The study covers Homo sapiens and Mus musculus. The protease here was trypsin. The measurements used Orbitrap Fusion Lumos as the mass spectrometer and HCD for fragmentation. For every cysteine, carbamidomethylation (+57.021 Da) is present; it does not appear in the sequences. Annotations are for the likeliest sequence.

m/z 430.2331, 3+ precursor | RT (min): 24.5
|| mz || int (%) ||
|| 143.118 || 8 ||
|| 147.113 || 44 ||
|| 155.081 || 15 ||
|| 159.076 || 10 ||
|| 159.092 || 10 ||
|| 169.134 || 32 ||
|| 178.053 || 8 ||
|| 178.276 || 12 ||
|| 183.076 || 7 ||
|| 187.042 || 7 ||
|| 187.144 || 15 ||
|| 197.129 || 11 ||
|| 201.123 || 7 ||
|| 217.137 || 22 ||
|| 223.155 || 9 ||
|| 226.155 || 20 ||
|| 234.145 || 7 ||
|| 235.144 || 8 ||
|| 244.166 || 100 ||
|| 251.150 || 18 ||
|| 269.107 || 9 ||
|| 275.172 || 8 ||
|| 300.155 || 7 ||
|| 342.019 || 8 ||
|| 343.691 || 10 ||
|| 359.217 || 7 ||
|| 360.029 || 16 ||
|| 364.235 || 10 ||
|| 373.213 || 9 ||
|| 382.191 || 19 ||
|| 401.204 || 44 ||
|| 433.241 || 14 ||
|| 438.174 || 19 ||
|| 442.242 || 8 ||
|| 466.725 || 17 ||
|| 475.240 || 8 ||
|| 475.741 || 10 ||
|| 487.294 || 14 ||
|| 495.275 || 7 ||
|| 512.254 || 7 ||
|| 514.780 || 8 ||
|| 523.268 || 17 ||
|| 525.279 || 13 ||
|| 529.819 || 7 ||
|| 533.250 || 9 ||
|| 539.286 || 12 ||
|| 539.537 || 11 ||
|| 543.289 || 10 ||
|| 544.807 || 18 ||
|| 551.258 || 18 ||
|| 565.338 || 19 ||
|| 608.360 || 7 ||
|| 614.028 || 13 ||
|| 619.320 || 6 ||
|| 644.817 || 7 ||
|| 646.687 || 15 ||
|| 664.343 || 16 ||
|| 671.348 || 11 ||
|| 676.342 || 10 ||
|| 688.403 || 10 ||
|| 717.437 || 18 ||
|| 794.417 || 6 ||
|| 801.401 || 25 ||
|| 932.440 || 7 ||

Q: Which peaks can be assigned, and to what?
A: y1 +K 147.113, y2 +P 244.166, y7 794.417, b3 +LMH 382.191, b4 +I 495.275, b5 +L 608.360, b6^2 +H 373.213, b9^2 +AND 523.268, y2-H2O 226.155, a2 217.137, int. HIL 364.235, int. HAND 438.174

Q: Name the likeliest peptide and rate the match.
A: LMHILHANDPK - firm

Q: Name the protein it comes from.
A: Breast cancer type 2 susceptibility protein (BRCA2, P51587, Homo sapiens), residues 3180 to 3190.